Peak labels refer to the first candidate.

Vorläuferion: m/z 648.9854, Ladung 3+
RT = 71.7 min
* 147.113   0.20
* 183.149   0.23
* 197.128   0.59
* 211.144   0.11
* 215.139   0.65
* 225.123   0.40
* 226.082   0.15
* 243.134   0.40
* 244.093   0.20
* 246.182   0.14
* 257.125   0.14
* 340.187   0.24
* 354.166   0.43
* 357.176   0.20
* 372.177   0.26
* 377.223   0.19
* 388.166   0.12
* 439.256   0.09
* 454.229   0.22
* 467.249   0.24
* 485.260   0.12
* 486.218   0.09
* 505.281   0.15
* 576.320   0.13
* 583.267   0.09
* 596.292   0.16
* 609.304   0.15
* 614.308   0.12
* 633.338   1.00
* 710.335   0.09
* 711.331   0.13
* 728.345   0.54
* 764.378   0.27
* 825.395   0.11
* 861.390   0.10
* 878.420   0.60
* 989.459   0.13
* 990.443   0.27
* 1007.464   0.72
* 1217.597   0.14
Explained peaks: 147.113 -> y1+, 183.149 -> internal PL-CO, 211.144 -> internal PL, 215.139 -> a2+, 225.123 -> b2-H2O+, 226.082 -> internal EN-H2O, 243.134 -> b2+, 244.093 -> internal EN, 246.182 -> y2+, 257.125 -> internal GAQ, 340.187 -> internal PLE, 354.166 -> b3-H2O+, 357.176 -> internal LEN, 372.177 -> b3+, 377.223 -> y3+, 388.166 -> internal MGAQ, 454.229 -> internal LENP, 467.249 -> b4-H2O+, 485.260 -> b4+, 486.218 -> internal ELEN, 505.281 -> y4+, 576.320 -> y5+, 596.292 -> b5-H2O+, 609.304 -> y11++, 614.308 -> b5+, 633.338 -> y6+, 710.335 -> b6-H2O+, 728.345 -> b6+, 764.378 -> y7+, 825.395 -> b7+, 861.390 -> y8-NH3+, 878.420 -> y8+, 989.459 -> y9-H2O+, 990.443 -> y9-NH3+, 1007.464 -> y9+, 1217.597 -> y11+
Proposed sequence: EIELENPLENMGAQMVK - high
Modifications: none; Theoretical neutral mass: 1943.9332 Da; Error: +0.6 ppm; Share of listed intensity explained: 91%; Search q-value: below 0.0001; Protein: Chaperonin GroEL (groEL, A0ABY0TZC6); Measured neutral mass: 1943.934 Da; Residues whose order the peaks leave open: E1-I2

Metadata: The origin of the sample is Maribacter sp. MAR_2009_72. Conditions of this sample: strain: MAR_2009_72 (DSM 29384); material: cells; medium: HaHa_100V with 0.3 g/L casamino acids; treatment: galactose; dose: 2 g/L; time: harvest at OD600 0.25. The protein sample was treated with trypsin for digestion. Mass spectrometer: Q Exactive HF. Fragmentation method: HCD.